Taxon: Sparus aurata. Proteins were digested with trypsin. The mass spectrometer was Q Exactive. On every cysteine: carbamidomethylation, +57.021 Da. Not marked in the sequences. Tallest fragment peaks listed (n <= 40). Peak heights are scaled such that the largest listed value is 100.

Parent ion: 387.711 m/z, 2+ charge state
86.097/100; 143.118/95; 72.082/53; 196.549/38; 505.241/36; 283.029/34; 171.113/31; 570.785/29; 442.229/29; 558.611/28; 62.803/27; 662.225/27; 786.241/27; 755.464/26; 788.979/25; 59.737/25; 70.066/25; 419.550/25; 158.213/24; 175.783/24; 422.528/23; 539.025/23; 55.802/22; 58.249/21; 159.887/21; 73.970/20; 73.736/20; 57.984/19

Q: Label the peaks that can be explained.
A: 505.241: y4, 171.113: b2 +GI, 442.229: b5 +VGD, 143.118: a2, 72.082: imm V, 86.097: imm L/I

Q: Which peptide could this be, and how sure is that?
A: GIVGDWK - 0.95